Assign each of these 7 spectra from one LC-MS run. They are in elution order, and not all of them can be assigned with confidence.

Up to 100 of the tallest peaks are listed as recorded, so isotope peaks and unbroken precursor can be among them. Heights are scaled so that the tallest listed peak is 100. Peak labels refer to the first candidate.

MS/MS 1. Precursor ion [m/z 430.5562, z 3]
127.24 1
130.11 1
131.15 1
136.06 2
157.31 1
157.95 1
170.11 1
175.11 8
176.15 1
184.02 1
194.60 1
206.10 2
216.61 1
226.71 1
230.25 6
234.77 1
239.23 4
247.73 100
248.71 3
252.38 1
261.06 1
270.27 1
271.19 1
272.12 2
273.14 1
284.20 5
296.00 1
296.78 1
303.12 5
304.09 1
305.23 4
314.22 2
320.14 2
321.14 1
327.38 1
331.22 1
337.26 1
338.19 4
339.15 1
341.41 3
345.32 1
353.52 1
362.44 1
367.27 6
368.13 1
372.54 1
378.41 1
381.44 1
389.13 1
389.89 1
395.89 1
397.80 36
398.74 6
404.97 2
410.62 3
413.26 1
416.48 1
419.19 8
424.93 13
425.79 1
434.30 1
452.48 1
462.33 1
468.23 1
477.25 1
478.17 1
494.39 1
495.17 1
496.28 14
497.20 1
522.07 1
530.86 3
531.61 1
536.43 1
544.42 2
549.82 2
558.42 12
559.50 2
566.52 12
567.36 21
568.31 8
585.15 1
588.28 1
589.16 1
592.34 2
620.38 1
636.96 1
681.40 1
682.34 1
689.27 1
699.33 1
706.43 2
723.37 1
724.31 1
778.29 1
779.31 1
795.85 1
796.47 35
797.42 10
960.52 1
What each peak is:
175.11,y1 +R
247.73,y3++ +YR
305.23,y4++ +D
397.80,y6++ +AN
367.27,b1 +(+229.16)-H
496.28,b2 +E
567.36,b3 +A
284.20,b3++
341.41,b4++ +N
796.47,b5 +D
558.42,b7++ +YR
424.93,p-H2O+++
136.06,imm(Y)
368.13,b1 isotope
497.20,b2 isotope
568.31,b3 isotope
797.42,b5 isotope
Candidate: (+229.16)-HEANDYRR (almost certain)

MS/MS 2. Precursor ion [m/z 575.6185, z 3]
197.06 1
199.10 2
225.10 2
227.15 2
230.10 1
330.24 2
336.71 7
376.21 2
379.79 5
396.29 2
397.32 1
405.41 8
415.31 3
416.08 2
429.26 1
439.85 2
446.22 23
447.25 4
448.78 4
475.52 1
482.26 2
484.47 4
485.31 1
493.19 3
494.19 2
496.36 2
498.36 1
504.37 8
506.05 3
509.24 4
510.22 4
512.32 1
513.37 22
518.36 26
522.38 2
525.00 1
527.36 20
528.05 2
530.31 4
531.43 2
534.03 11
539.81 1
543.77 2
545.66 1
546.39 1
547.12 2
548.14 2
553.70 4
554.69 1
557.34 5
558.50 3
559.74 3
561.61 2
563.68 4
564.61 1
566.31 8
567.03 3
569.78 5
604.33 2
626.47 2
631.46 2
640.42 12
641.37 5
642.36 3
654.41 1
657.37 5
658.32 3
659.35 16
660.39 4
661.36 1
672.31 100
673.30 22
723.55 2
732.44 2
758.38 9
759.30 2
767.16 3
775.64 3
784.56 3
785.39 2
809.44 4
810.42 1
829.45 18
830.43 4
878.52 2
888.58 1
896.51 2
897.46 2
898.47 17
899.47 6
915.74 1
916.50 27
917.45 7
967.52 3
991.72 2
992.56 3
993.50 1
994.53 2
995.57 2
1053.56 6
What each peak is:
446.22,y4
672.31,y6 +PE
336.71,y6++
809.44,y7 +H
405.41,y7++
896.51,y8 +S
448.78,y8++
967.52,y9 +A
484.47,y9++
534.03,y10++ +V
530.31,b3 +(+229.16)-GNE
659.35,b4 +E
758.38,b5 +V
829.45,b6 +A
916.50,b7 +S
1053.56,b8 +H
527.36,b8++
640.42,b10++ +PE
557.34,y5-H2O
513.37,b3-NH3
898.47,b7-H2O
518.36,b8-H2O++
447.25,y4 isotope
531.43,b3 isotope
660.39,b4 isotope
673.30,y6 isotope
759.30,b5 isotope
810.42,y7 isotope
830.43,b6 isotope
917.45,b7 isotope
Candidate: (+229.16)-GNEEVASHPEPSSR (almost certain)

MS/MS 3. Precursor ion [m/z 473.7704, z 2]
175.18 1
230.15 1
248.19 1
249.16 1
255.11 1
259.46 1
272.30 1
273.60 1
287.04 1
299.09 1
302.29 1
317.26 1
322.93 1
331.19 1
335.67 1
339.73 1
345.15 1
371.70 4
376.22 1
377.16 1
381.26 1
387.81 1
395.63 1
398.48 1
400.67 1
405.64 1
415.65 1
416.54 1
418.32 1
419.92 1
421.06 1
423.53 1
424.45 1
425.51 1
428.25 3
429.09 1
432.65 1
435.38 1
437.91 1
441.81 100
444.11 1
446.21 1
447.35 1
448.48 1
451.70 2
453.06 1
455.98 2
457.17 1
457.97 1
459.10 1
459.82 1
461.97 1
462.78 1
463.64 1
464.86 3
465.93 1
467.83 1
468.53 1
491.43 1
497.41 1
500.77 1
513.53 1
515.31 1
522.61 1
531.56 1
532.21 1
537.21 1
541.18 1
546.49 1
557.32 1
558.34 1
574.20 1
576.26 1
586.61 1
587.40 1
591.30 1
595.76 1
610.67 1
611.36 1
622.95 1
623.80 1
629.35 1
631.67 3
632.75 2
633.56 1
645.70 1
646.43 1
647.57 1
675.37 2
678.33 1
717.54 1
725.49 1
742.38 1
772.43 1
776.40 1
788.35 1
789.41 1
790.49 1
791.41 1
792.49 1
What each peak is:
464.86,p-H2O++
Candidate: (+229.16)-GM(+15.99)AAVPR (more likely than not)

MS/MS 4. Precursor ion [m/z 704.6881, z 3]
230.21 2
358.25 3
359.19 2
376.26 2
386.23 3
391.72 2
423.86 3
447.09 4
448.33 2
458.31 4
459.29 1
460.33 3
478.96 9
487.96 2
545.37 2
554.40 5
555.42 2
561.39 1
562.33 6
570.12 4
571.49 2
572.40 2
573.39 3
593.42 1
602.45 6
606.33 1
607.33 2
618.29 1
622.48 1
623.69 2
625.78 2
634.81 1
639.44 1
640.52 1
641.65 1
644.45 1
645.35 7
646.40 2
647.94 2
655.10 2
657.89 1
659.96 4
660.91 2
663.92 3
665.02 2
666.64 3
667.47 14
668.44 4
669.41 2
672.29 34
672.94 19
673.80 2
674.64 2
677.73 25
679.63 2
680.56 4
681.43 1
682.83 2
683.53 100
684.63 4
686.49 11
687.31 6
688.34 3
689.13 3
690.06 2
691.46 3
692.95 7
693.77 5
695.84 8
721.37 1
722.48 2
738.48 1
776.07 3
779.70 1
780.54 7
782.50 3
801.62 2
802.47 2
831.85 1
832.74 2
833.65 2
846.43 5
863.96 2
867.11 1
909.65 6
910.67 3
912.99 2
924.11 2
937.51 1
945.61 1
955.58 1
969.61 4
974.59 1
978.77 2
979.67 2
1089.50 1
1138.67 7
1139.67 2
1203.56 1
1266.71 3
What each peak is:
562.33,y4
846.43,y6 +HM(+15.99)
423.86,y6++
602.45,y9++ +NDQ
386.23,b2 +(+229.16)-GV
554.40,b4 +PA
667.47,b5 +L
780.54,b6 +I
909.65,b7 +E
1138.67,b9 +ND
1266.71,b10 +Q
776.07,b12++ +HM(+15.99)
969.61,b15++ +NC(+57.02)I
478.96,y7-H2O++
555.42,b4 isotope
668.44,b5 isotope
910.67,b7 isotope
1139.67,b9 isotope
Candidate: (+229.16)-GVPALIENDQHM(+15.99)NC(+57.02)IR (almost certain)

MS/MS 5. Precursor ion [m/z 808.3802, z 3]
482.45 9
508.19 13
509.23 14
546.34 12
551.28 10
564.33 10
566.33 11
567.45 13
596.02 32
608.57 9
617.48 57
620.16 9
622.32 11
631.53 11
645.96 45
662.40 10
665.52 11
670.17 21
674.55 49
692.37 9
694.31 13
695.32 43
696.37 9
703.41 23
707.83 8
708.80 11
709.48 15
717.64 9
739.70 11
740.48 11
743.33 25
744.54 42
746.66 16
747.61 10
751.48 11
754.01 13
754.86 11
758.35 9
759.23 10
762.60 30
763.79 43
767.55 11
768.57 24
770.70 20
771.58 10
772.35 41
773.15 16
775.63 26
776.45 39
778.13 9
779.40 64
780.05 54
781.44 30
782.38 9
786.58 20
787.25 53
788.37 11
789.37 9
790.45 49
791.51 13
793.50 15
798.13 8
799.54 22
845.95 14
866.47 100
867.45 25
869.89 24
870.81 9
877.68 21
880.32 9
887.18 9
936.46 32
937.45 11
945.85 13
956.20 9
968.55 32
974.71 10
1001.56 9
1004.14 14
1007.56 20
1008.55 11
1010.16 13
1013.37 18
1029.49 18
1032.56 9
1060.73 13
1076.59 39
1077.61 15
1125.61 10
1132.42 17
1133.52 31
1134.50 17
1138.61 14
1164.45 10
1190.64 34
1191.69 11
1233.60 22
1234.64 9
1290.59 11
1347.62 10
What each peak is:
564.33,y4
692.37,y5 +Q
936.46,y7 +ED
1007.56,y8 +A
1233.60,y10 +PE
617.48,y10++
1290.59,y11 +G
645.96,y11++
1347.62,y12 +G
674.55,y12++
779.40,y14++ +PL
968.55,y17++ +SQY
703.41,b4
1076.59,b7 +YPL
1133.52,b8 +G
1190.64,b9 +G
596.02,b9++
744.54,b12++ +PEA
1004.14,b16++
1060.73,b17++ +L
546.34,y4-H2O
866.47,b5 or b14++
937.45,y7 isotope
1008.55,y8 isotope
1077.61,b7 isotope
1134.50,b8 isotope
1191.69,b9 isotope
1234.64,y10 isotope
Candidate: (+229.16)-EESQYPLGGPEAEDQM(+15.99)LER (almost certain)

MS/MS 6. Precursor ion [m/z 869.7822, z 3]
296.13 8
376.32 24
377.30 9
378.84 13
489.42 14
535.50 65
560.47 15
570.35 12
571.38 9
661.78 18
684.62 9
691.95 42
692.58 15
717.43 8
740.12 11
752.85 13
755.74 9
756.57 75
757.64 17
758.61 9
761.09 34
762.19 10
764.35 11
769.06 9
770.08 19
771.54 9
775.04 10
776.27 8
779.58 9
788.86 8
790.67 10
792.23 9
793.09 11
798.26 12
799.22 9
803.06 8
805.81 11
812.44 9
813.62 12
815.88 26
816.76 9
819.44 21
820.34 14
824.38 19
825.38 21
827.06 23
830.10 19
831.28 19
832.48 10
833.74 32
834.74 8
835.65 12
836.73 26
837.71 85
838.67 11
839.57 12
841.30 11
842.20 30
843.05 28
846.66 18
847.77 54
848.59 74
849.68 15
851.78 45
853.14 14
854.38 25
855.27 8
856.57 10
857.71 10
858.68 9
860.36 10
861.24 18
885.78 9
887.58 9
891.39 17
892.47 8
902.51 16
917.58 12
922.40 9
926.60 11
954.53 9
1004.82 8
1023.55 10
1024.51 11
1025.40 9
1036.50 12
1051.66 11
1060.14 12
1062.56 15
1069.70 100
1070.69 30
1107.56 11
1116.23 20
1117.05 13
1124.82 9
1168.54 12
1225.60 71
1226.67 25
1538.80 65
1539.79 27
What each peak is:
376.32,y1 +K(+229.16)
489.42,y2 +L
560.47,y3 +A
756.57,y5 +PV
378.84,y5++
1069.70,y8 +PSE
535.50,y8++
691.95,y11++ +PSE
793.09,y13++ +SD
819.44,b5
1023.55,b7 +GM(+15.99)
1225.60,b9 +SD
661.78,b10++ +P
1538.80,b12 +SE
770.08,b12++
926.60,b15++ +PSE
1024.51,b17++ +PV
1060.14,b18++ +A
761.09,b12-H2O++
917.58,b15-H2O++
377.30,y1 isotope
757.64,y5 isotope
820.34,b5 isotope
1070.69,y8 isotope
1226.67,b9 isotope
1539.79,b12 isotope
Candidate: (+229.16)-ALNQYGM(+15.99)SDPSEPSEPVALK(+229.16) (highly likely)

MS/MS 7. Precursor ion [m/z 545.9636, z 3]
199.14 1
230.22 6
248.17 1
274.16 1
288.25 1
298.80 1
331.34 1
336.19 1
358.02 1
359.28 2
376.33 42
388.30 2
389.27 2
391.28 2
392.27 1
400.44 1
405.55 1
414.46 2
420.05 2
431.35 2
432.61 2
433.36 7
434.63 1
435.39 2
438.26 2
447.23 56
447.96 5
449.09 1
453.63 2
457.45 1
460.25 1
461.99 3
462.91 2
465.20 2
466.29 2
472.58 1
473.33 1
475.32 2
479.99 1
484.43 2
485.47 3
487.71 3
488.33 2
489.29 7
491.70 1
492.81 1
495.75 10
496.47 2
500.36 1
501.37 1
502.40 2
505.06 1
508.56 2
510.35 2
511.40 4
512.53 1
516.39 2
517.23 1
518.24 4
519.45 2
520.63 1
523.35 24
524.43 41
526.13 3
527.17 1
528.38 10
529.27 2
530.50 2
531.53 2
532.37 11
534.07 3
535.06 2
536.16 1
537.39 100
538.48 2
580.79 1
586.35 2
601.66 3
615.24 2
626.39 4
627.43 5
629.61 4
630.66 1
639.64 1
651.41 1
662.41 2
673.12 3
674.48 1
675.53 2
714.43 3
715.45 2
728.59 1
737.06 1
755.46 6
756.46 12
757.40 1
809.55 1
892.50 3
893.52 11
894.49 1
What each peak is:
435.39,y3 +M(+15.99)LR
662.41,y5 +NL
461.99,y7++ +LM(+15.99)
586.35,b4
714.43,b5 +Q
414.46,b6++ +L
487.71,b7++ +M(+15.99)
Candidate: (+229.16)-GEGLQLM(+15.99)NLM(+15.99)LR (highly likely)

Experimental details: The sample comes from Mus musculus. The study tests whether alternative complement pathway factor B (Cfb) is needed for sub-RPE deposit formation in Efemp1 R345W knock-in mice, a model with features of age-related macular degeneration. Eye proteomes from aged mice of different genotypes were compared by TMT11 multiplexed quantitative proteomics. All runs are fractions of one pooled labelled sample. Digestion enzyme: trypsin. Note that the data were acquired on Orbitrap Fusion Lumos with CID fragmentation. MS2 resolution: low (0.5 m/z tolerance).